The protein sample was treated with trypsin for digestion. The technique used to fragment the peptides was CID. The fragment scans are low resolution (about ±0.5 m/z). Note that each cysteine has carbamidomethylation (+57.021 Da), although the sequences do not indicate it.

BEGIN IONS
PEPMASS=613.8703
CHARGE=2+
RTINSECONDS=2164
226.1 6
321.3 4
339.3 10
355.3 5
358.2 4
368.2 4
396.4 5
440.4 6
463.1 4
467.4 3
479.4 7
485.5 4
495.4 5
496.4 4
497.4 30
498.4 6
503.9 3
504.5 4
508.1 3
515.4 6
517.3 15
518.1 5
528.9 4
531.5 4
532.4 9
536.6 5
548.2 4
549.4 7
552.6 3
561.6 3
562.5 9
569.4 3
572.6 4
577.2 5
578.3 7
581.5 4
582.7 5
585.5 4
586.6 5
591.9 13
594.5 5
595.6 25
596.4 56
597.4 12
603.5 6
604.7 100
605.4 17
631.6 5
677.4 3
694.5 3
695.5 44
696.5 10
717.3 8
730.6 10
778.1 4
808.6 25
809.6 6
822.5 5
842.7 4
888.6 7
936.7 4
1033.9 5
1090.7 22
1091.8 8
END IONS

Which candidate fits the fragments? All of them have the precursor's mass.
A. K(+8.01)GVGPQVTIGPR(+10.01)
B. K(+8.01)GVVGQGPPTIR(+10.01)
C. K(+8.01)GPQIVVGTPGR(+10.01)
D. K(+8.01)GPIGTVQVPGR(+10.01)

Option C, K(+8.01)GPQIVVGTPGR(+10.01). Matched b and y ions stand at 6 for A, 7 for B, 14 for C and 7 for D.

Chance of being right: 99%
Peak labels: 339.3: y3, 440.4: y4, 497.4: y5, 596.4: y6, 695.5: y7, 808.6: y8, 936.7: y9, 517.3: y10++, 1090.7: y11, 532.4: b5, 631.6: b6, 730.6: b7, 888.6: b9, 321.3: y3-H2O, 479.4: y5-H2O, 578.3: y6-H2O, 677.4: y7-H2O, 515.4: b5-NH3, 504.5: a5, 604.7: precursor-H2O++, 498.4: y5 isotope, 597.4: y6 isotope, 696.5: y7 isotope, 809.6: y8 isotope, 1091.8: y11 isotope